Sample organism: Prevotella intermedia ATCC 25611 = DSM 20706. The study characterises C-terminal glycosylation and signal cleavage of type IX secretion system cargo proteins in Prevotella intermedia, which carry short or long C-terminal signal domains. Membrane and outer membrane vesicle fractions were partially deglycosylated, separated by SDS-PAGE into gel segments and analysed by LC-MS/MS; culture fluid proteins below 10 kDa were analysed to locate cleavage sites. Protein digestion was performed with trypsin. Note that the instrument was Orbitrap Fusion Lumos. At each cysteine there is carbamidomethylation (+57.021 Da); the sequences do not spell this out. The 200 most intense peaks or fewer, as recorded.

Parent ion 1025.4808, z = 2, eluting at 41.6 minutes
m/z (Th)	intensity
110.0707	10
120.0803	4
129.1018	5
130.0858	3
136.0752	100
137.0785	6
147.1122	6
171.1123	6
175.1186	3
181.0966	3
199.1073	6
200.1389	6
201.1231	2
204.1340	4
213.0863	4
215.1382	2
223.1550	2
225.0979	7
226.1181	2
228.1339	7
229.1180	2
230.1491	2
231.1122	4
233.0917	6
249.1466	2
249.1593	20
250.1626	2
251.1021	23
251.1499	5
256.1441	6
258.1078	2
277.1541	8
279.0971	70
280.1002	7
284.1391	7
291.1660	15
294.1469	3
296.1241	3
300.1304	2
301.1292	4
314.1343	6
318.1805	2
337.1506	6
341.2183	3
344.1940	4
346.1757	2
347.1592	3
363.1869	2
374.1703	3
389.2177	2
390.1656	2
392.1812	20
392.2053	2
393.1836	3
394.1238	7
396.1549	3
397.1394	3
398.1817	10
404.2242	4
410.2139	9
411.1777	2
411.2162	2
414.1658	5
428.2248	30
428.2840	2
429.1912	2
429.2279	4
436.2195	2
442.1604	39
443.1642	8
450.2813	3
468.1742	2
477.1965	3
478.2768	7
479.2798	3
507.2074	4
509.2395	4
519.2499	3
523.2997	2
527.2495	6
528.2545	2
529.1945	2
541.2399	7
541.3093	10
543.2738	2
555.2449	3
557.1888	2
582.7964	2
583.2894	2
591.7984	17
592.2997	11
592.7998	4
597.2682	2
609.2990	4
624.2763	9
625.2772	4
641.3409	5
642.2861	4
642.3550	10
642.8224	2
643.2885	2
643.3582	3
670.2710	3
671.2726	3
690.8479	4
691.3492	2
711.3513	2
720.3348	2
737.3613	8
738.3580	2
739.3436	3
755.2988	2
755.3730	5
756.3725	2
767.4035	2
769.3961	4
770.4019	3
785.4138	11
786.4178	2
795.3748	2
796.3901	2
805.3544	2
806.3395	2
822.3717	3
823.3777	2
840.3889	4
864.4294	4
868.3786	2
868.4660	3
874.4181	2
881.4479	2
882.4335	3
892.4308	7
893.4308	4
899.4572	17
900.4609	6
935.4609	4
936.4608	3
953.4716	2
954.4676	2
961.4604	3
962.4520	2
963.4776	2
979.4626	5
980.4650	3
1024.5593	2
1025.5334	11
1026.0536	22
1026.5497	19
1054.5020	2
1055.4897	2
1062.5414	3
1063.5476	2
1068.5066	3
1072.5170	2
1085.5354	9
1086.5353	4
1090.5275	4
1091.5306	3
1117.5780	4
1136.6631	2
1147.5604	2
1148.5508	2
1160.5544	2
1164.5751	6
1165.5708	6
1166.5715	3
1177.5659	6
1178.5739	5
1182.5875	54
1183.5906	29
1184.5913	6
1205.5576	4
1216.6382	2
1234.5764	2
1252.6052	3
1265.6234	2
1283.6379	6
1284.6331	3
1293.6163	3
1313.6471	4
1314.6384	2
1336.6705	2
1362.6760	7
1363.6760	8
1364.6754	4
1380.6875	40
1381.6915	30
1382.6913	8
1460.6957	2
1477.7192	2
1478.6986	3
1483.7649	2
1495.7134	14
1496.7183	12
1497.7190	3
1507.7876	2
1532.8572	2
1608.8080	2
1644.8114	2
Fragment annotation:
147.1122	y1
204.1340	y2
291.1660	y3
428.2248	y4
541.3093	y5
642.3550	y6
785.4138	y7
899.4572	y8
1085.5354	y9
543.2738	y9 2+
1182.5875	y10
591.7984	y10 2+
1283.6379	y11
1380.6875	y12
690.8479	y12 2+
1495.7134	y13
1608.8080	y14
279.0971	b2
442.1604	b3
555.2449	b4
670.2710	b5
868.3786	b7
129.1018	y1-H2O
130.0858	y1-NH3
410.2139	y4-H2O
523.2997	y5-H2O
767.4035	y7-H2O
881.4479	y8-H2O
882.4335	y8-NH3
1068.5066	y9-NH3
1164.5751	y10-H2O
582.7964	y10-H2O 2+
583.2894	y10-NH3 2+
1265.6234	y11-H2O
1362.6760	y12-H2O
1478.6986	y13-NH3
796.3901	y14-NH3 2+
251.1021	a2
414.1658	a3
527.2495	a4
171.1123	internal PT-CO
181.0966	internal PT-H2O
199.1073	internal PT
201.1231	internal ID-CO
213.0863	internal DP
215.1382	internal TI
223.1550	internal IH-CO
225.0979	internal HS
229.1180	internal ID
249.1593	internal YI-CO
251.1499	internal IH
256.1441	internal PW-CO
258.1078	internal NE[Methyl]
277.1541	internal YI
284.1391	internal PW
296.1241	internal DPT-H2O
301.1292	internal WN
314.1343	internal DPT
392.1812	internal DYI
398.1817	internal PWN
507.2074	internal DYID
541.2399	internal PWNE[Methyl]
642.2861	internal PWNE[Methyl]T
739.3436	internal PTPWNE[Methyl]
755.3730	internal PWNE[Methyl]TI
110.0707	imm(H)
136.0752	imm(Y)
137.0785	imm(Y) M+1
250.1626	internal YI-CO M+1
280.1002	b2 M+1
393.1836	internal DYI M+1
411.2162	y4-H2O M+1
429.2279	y4 M+1
443.1642	b3 M+1
528.2545	a4 M+1
592.2997	y10 2+ M+1
592.7998	y10 2+ M+2
643.2885	internal PWNE[Methyl]T M+1
643.3582	y6 M+1
671.2726	b5 M+1
691.3492	y12 2+ M+1
756.3725	internal PWNE[Methyl]TI M+1
786.4178	y7 M+1
900.4609	y8 M+1
1086.5353	y9 M+1
1165.5708	y10-H2O M+1
1166.5715	y10-H2O M+2
1183.5906	y10 M+1
1184.5913	y10 M+2
1284.6331	y11 M+1
1363.6760	y12-H2O M+1
1364.6754	y12-H2O M+2
1381.6915	y12 M+1
1382.6913	y12 M+2
1496.7183	y13 M+1
1497.7190	y13 M+2
Hits:
  YDYIDPTPWNE[Methyl]TIHSGK 0.90
PTMs: methylation on E11 | Formula: C94H132N22O30 | Theoretical neutral mass: 2048.9480 Da | Explained intensity: 71% | Bonds covered: 15 of 16 | Measured neutral mass: 2048.947 Da | Residues the ladder does not order: Y1-D2